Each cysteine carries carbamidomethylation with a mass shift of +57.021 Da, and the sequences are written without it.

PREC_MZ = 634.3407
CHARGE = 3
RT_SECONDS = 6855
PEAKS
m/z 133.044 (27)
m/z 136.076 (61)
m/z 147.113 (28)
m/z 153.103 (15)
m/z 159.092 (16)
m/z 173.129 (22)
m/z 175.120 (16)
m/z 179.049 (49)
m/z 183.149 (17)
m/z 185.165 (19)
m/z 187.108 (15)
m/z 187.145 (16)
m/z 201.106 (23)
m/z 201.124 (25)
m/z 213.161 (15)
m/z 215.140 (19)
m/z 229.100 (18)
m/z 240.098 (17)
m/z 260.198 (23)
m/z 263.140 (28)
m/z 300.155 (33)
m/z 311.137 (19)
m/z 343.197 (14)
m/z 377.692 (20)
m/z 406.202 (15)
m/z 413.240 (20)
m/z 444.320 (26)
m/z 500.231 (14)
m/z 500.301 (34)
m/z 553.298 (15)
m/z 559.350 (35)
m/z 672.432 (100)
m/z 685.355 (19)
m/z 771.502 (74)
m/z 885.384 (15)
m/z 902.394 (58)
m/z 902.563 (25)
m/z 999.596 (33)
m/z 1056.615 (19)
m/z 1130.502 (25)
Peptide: KVDLNDCGPMVLDALIK
Est. probability: 99%
Alternatives: none
Modifications: only the fixed ones | Chemical formula: C82H141N21O26S2 | Theoretical neutral mass: 1899.9798 Da | Mass error: +10.8 ppm | Explained intensity: 60% | Bond coverage: 12 of 16 | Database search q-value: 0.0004 | Precursor neutral mass: 1900.000 Da
Interpreted peaks:
ion	m/z
y(6)	672.432
y(7)	771.502
y(5)	559.350
y(9)^2	500.301
internal-LDA	300.155
y(9)	999.596
y(1)	147.113
C(cam) immonium	133.044
y(4)	444.320
b(10)	1130.502
y(2)	260.198
internal-PM-CO	201.106
internal-LDAL	413.240
b(6)	685.355
y(10)	1056.615
internal-VL-CO	185.165
internal-PM	229.100
y(3)^2	187.145
b(8)-NH3	885.384
b(5)-NH3	553.298
internal-VL	213.161
b(3)	343.197
b(9)^2	500.231

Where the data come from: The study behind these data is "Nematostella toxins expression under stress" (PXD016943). organism=Nematostella vectensis. Experimental condition: material: whole polyps (3 females pooled); strain: North Carolina population; treatment: control (20 °C, normal conditions). For digestion, trypsin was used. Instrument = Q Exactive; fragmentation = HCD.